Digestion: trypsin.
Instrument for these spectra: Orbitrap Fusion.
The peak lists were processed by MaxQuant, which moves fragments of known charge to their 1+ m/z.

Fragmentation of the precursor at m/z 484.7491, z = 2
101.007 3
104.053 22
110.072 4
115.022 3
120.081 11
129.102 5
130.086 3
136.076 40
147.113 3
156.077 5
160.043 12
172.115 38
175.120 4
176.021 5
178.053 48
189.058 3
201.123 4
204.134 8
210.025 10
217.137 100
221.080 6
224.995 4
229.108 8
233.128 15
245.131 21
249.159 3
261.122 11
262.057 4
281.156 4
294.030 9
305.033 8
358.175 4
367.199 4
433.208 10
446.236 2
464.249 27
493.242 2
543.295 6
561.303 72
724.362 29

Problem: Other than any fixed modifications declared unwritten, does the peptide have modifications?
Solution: No, there is none to report.

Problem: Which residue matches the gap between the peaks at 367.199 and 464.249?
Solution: The distance between the peaks is 97.050, which fits the residue mass of proline (P), 97.053.

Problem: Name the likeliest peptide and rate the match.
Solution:
  MIYPPYGK | 0.99

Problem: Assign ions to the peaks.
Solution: M immonium (104.053), y(1)-H2O (129.102), y(1)-NH3 (130.086), Y immonium (136.076), y(1) (147.113), y(2) (204.134), a(2) (217.137), YP-CO internal (233.128), b(2) (245.131), YP internal (261.122), y(5)++ (281.156), YPP internal (358.175), y(3) (367.199), y(4)-H2O (446.236), y(4) (464.249), y(5) (561.303), y(6) (724.362)

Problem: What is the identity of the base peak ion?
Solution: You are looking at a(2) at m/z 217.137, which corresponds to the first 2 residues (MI), charge 1+, minus CO.

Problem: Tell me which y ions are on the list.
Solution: y1, y2, y3, y4, y5 and y6.

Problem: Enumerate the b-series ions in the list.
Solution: b2.